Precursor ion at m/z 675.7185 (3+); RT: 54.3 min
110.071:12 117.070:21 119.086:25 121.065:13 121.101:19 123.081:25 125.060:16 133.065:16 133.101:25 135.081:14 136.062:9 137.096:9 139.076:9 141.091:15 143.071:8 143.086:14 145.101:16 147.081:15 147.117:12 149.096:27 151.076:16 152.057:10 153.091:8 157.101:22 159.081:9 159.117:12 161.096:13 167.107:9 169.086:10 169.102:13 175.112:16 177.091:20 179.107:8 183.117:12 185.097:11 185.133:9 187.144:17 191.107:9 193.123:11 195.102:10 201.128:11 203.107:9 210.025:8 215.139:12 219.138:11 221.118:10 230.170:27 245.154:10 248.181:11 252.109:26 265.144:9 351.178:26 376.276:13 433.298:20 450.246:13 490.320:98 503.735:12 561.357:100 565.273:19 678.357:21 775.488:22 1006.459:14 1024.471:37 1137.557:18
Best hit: NHVVDISDSGLITIAGGK(tmt)
Match probability: 99%
Theoretical neutral mass: 2024.1105 Da | Mass error: +11.4 ppm | Backbone bonds with an ion: 12 of 17
Peak annotations: 110.071 (imm H) | 187.144 (internal IT-CO) | 215.139 (internal IT) | 230.170 (whole tag) | 252.109 (b2) | 351.178 (b3) | 376.276 (y1) | 433.298 (y2) | 450.246 (b4) | 490.320 (y3) | 503.735 (b10-H2O(2+)) | 561.357 (y4) | 565.273 (b5) | 678.357 (b6) | 775.488 (y6) | 1006.459 (b10-H2O) | 1024.471 (b10) | 1137.557 (b11)

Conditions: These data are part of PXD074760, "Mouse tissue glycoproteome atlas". Organism(s): Mus musculus. Conditions of this sample: strain: C57BL/6N; material: small intestine; extract: glycopeptide enriched (ZIC-HILIC); sex: 5 male and 5 female mice plus pooled reference in one TMT set. Proteins were proteolysed with trypsin. Spectra were acquired by HCD fragmentation; the instrument was Orbitrap Exploris 240.